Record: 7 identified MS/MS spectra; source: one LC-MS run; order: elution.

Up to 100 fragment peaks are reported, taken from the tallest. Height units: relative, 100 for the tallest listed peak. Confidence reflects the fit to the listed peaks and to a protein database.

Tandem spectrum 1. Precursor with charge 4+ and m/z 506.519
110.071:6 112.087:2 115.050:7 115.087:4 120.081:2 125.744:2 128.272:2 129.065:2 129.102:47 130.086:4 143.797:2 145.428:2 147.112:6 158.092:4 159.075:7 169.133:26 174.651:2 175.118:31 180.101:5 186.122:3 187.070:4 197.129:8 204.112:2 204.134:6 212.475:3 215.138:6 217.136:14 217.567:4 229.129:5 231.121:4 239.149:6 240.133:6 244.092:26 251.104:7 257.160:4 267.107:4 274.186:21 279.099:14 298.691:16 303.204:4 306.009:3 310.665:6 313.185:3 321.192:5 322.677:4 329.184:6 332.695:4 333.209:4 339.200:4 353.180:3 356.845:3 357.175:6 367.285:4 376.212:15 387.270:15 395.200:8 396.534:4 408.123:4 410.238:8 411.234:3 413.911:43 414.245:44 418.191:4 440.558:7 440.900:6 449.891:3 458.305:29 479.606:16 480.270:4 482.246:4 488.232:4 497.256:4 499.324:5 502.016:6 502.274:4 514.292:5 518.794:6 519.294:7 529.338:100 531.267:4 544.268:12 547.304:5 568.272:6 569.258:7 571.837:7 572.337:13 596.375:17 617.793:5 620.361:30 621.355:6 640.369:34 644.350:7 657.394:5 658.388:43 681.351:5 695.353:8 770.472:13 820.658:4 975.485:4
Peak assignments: {"175.12": "y1", "274.19": "y2", "387.27": "y3", "458.31": "y4", "529.34": "y5", "658.39": "y6", "519.29": "y9(2+)", "479.61": "y12(3+)", "257.16": "b2", "158.09": "y1-NH3", "640.37": "y6-H2O", "239.15": "b2-H2O", "240.13": "b2-NH3", "120.08": "b2-H2O(2+)", "339.20": "b3-NH3", "568.27": "b5-H2O", "569.26": "b5-NH3", "617.79": "b10-NH3(2+)", "502.02": "parent-NH3(4+)", "395.20": "internal KHE", "110.07": "Imm-H", "112.09": "Imm-R-NH3"}
Likeliest peptide: QKVDDDRKHEIEAAIVR isolated at M+1
Match confidence: fairly confident

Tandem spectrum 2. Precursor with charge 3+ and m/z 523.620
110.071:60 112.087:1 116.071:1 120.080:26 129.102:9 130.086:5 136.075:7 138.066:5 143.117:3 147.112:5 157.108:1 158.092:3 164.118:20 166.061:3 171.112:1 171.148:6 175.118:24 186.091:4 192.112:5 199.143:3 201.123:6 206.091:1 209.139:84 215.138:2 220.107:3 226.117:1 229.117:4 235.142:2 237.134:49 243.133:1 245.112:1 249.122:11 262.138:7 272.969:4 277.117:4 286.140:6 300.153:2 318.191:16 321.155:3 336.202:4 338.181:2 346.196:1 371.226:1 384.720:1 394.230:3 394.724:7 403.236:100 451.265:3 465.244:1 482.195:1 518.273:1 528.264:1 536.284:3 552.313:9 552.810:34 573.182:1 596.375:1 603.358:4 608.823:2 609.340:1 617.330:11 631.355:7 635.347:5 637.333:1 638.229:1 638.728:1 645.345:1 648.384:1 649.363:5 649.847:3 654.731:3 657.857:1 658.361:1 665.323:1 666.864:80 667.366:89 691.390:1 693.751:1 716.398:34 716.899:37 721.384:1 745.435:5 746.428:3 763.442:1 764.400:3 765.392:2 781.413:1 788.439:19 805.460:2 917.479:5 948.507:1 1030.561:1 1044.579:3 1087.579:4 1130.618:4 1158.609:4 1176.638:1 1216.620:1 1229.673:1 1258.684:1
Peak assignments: {"175.12": "y1", "338.18": "y2", "451.27": "y3", "552.31": "y4", "805.46": "y6", "403.24": "y6(2+)", "552.81": "y9(2+)", "617.33": "y10(2+)", "666.86": "y11(2+)", "716.40": "y12(2+)", "237.13": "b2", "336.20": "b3", "465.24": "b4", "635.35": "b6", "157.11": "y1-H2O", "158.09": "y1-NH3", "321.16": "y2-NH3", "691.39": "y5-NH3", "346.20": "y5-NH3(2+)", "788.44": "y6-NH3", "394.23": "y6-H2O(2+)", "394.72": "y6-NH3(2+)", "917.48": "y7-NH3", "1030.56": "y8-NH3", "1087.58": "y9-NH3", "1216.62": "y10-NH3", "608.82": "y10-NH3(2+)", "657.86": "y11-H2O(2+)", "318.19": "b3-H2O", "209.14": "a2", "143.12": "internal GL-CO", "171.11": "internal GL", "171.15": "internal VV-CO", "199.14": "internal VV", "201.12": "internal VE-CO", "215.14": "internal TL", "229.12": "internal VE", "243.13": "internal LE", "286.14": "internal VEG", "300.15": "internal EGL", "631.36": "internal PRTLY", "110.07": "Imm-H", "112.09": "Imm-R-NH3", "136.08": "Imm-Y", "658.36": "y11-H2O(2+) isotope", "667.37": "y11(2+) isotope", "716.90": "y12(2+) isotope"}
Likeliest peptide: HVVEGLEPRTLYR
Match confidence: confident

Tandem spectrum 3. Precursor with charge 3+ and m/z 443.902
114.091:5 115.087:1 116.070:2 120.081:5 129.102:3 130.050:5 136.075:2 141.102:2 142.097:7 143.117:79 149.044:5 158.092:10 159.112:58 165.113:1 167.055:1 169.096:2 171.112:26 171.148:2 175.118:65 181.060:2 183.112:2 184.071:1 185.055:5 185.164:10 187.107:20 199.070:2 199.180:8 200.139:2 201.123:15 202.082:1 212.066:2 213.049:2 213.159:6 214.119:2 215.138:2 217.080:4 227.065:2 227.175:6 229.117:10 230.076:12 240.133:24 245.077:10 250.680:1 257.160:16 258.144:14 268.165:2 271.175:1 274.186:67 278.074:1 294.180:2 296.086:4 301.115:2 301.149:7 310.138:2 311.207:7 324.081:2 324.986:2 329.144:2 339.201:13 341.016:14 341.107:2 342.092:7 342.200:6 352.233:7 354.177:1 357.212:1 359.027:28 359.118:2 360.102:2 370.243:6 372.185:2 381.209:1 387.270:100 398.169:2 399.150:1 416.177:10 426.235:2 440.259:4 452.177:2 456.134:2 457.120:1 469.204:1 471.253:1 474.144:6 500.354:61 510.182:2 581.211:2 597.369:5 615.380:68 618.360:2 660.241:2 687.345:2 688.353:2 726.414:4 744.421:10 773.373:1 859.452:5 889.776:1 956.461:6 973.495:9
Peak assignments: {"175.12": "y1", "274.19": "y2", "387.27": "y3", "500.35": "y4", "250.68": "y4(2+)", "615.38": "y5", "744.42": "y6", "859.45": "y7", "973.50": "y8", "171.11": "b2", "258.14": "b3", "357.21": "b4", "471.25": "b5", "158.09": "y1-NH3", "257.16": "y2-NH3", "370.24": "y3-NH3", "597.37": "y5-H2O", "726.41": "y6-H2O", "956.46": "y8-NH3", "240.13": "b3-H2O", "339.20": "b4-H2O", "143.12": "a2", "159.11": "internal VS-CO", "169.10": "internal VS-H2O", "185.16": "internal LV-CO", "187.11": "internal VS", "199.18": "internal LL-CO", "201.12": "internal DL-CO", "202.08": "internal ND-CO", "213.16": "internal LV", "214.12": "internal VN", "217.08": "internal DE-CO", "227.07": "internal DE-H2O", "227.18": "internal LL", "229.12": "internal DL", "230.08": "internal ND", "245.08": "internal DE", "301.15": "internal SVN", "329.14": "internal VND", "341.11": "internal NDE-H2O", "342.09": "internal DED-H2O", "342.20": "internal DLL", "359.12": "internal NDE", "360.10": "internal DED", "416.18": "internal SVND", "474.14": "internal NDED"}
Likeliest peptide: AVSVNDEDLLVR
Match confidence: confident

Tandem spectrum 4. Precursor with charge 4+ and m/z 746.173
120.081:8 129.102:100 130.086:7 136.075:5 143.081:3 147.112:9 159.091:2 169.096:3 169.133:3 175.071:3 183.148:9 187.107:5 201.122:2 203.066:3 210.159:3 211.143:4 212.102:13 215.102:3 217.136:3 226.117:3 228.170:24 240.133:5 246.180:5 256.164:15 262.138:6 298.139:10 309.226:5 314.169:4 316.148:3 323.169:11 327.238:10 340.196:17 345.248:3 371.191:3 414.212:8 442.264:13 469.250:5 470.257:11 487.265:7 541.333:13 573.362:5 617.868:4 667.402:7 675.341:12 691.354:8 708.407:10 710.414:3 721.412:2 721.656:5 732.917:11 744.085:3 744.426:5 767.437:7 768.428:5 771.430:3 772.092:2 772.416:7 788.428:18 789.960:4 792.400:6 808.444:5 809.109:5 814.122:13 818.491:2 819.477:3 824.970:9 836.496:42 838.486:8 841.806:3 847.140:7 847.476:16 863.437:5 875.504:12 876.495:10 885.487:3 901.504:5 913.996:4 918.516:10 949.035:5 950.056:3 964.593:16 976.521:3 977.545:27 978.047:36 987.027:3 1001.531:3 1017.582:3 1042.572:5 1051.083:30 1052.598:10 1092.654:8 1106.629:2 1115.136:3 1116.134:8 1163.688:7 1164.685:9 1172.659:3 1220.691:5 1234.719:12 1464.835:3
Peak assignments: {"147.11": "y1", "246.18": "y2", "836.50": "y7", "964.59": "y8", "1092.65": "y9", "1163.69": "y10", "1234.72": "y11", "617.87": "y11(2+)", "667.40": "y12(2+)", "1464.84": "y13", "732.92": "y13(2+)", "824.97": "y15(2+)", "875.50": "y16(2+)", "949.04": "y17(2+)", "977.55": "y18(2+)", "1051.08": "y19(2+)", "1115.14": "y20(2+)", "1220.69": "y22(2+)", "814.12": "y22(3+)", "847.14": "y23(3+)", "885.49": "y24(3+)", "918.52": "y25(3+)", "228.17": "b2", "327.24": "b3", "442.26": "b4", "541.33": "b5", "129.10": "y1-H2O", "130.09": "y1-NH3", "818.49": "y7-H2O", "819.48": "y7-NH3", "1042.57": "y19-NH3(2+)", "1106.63": "y20-NH3(2+)", "210.16": "b2-H2O", "211.14": "b2-NH3", "309.23": "b3-H2O", "143.08": "internal AA", "187.11": "internal VD-CO", "212.10": "internal PN", "215.10": "internal VD", "314.17": "internal VDV", "340.20": "internal PNK", "487.27": "internal PNKF", "691.35": "internal PNKFGF", "120.08": "Imm-F", "136.08": "Imm-Y", "847.48": "y23(3+) isotope", "978.05": "y18(2+) isotope", "1164.69": "y10 isotope"}
Likeliest peptide: VKVDVPNKFGFTALMVAAQKGYTRLVK isolated at M+1
Match confidence: fairly confident

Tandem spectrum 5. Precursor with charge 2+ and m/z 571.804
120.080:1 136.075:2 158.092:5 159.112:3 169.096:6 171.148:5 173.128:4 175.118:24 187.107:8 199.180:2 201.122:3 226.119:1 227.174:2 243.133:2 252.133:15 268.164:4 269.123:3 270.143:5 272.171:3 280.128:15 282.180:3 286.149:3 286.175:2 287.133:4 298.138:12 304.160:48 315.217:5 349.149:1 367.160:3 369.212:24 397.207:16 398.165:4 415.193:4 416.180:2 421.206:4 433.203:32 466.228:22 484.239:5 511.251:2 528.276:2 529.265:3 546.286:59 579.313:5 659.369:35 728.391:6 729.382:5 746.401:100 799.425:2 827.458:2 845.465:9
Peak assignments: {"175.12": "y1", "304.16": "y2", "433.20": "y3", "546.29": "y4", "659.37": "y5", "746.40": "y6", "845.47": "y7", "298.14": "b3", "397.21": "b4", "484.24": "b5", "158.09": "y1-NH3", "286.15": "y2-H2O", "287.13": "y2-NH3", "415.19": "y3-H2O", "416.18": "y3-NH3", "528.28": "y4-H2O", "728.39": "y6-H2O", "729.38": "y6-NH3", "827.46": "y7-H2O", "280.13": "b3-H2O", "466.23": "b5-H2O", "579.31": "b6-H2O", "270.14": "a3", "369.21": "a4", "159.11": "internal SV-CO", "169.10": "internal SV-H2O", "173.13": "internal SL-CO", "187.11": "internal SV", "199.18": "internal LL-CO", "201.12": "internal SL", "227.17": "internal LL", "243.13": "internal LE", "268.16": "internal SVV-H2O", "286.18": "internal SVV"}
Likeliest peptide: (-17.03)-QSVVSLLEER
Match confidence: confident

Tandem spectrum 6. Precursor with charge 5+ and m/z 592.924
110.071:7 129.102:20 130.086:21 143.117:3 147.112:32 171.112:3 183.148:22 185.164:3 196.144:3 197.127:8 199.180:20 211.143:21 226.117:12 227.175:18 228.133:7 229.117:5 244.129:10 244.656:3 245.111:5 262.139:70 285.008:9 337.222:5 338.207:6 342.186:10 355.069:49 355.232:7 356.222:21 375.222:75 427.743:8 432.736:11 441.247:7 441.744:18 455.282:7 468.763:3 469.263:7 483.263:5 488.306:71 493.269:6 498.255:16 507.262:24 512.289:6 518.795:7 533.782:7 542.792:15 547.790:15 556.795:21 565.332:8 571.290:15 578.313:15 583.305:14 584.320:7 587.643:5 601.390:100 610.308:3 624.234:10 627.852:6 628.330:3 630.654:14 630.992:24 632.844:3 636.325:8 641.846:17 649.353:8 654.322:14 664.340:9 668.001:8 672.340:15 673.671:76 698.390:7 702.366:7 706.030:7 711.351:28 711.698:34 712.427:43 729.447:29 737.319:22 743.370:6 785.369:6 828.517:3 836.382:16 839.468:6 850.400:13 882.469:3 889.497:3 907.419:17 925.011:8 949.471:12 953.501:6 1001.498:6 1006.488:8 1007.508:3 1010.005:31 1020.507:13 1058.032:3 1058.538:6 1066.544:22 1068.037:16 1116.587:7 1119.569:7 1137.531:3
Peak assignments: {"147.11": "y1", "262.14": "y2", "375.22": "y3", "488.31": "y4", "244.66": "y4(2+)", "601.39": "y5", "729.45": "y6", "828.52": "y7", "571.29": "b5", "672.34": "b6", "882.47": "b8", "441.74": "b8(2+)", "507.26": "b9(2+)", "556.80": "b10(2+)", "641.85": "b12(2+)", "698.39": "b13(2+)", "587.64": "b16(3+)", "630.65": "b17(3+)", "1010.01": "b18(2+)", "673.67": "b18(3+)", "1066.54": "b19(2+)", "129.10": "y1-H2O", "130.09": "y1-NH3", "244.13": "y2-H2O", "245.11": "y2-NH3", "712.43": "y6-NH3", "356.22": "y6-H2O(2+)", "432.74": "b8-H2O(2+)", "498.26": "b9-H2O(2+)", "547.79": "b10-H2O(2+)", "583.31": "b11-H2O(2+)", "632.84": "b12-H2O(2+)", "1001.50": "b18-NH3(2+)", "1058.03": "b19-NH3(2+)", "143.12": "internal VA-CO", "171.11": "internal VA", "183.15": "internal PL-CO", "199.18": "internal LL-CO", "211.14": "internal PL", "227.18": "internal LL", "228.13": "internal LN", "229.12": "internal LD", "342.19": "internal PLM", "355.23": "internal QLL", "441.25": "internal VLNN", "455.28": "internal LLLD", "512.29": "internal PLMVA", "110.07": "Imm-H", "630.99": "b17(3+) isotope", "1058.54": "b19-NH3(2+) isotope"}
Likeliest peptide: DRNGKTPLMVAVLNNHEELVQLLLDK isolated at M+1
Match confidence: fairly confident

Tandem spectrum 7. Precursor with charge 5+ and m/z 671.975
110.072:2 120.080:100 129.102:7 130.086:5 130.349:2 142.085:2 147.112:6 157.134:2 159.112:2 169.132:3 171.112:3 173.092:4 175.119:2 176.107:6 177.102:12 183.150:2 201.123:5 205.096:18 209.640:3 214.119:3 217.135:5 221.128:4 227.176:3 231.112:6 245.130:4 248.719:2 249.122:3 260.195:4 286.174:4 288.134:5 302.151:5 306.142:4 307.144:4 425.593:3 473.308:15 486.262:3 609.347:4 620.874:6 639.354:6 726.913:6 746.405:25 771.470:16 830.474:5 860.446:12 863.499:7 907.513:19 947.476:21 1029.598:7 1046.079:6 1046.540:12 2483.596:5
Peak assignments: {"147.11": "y1", "260.20": "y2", "473.31": "y4", "746.41": "y7", "860.45": "y8", "947.48": "y9", "1046.54": "y10", "205.10": "b2", "129.10": "y1-H2O", "130.09": "y1-NH3", "177.10": "a2", "171.11": "internal VA", "173.09": "internal TA", "214.12": "internal VN", "217.14": "internal LM-CO", "221.13": "internal FT-CO", "227.18": "internal IL", "231.11": "internal FT-H2O", "245.13": "internal LM", "249.12": "internal FT", "286.17": "internal TAL", "288.13": "internal GFT-H2O", "302.15": "internal MVA", "306.14": "internal GFT", "120.08": "Imm-F"}
Likeliest peptide: FGFTALMVAAQKGYTRLVKILVSNGTDVNLK isolated at M+1
Match confidence: fairly confident

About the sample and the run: The sample was sourced from Homo sapiens. Peptides were produced with trypsin as the protease. Fragmentation used: HCD.